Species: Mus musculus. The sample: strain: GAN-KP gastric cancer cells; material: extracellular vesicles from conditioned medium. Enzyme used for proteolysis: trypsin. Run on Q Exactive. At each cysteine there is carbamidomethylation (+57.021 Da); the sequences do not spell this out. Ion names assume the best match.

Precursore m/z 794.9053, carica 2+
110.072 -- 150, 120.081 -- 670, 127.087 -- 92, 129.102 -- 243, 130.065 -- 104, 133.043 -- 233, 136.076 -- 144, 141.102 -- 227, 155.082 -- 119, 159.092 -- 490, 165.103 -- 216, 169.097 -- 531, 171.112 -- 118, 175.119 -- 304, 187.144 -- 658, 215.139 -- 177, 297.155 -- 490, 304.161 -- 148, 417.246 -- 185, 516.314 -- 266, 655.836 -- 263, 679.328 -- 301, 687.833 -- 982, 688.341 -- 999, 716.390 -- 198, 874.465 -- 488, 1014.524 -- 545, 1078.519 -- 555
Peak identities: 175.119: y1+; 304.161: y2+; 417.246: y3+; 516.314: y4+; 716.390: y6+; 874.465: y8+; 1078.519: y10+; 687.833: y13++; 215.139: b2+; 1014.524: y10-CH4SO+; 655.836: y13-CH4SO++; 679.328: y13-NH3++; 187.144: a2+; 141.102: internal-PA-CO; 169.097: internal-PA; 297.155: internal-PAQ; 688.341: y13++ M+1
Call: TLPAQGM[+15.9949]GTAEVLER (almost certain, 99%)
Modifications: oxidation on M7; Formula: C66H113N19O24S; Mass error: +2.1 ppm; Share of listed intensity explained: 74%; From protein: Sphingosine-1-phosphate lyase 1 (Sgpl1, Q8R0X7); Residues: 115-129; Species: Mus musculus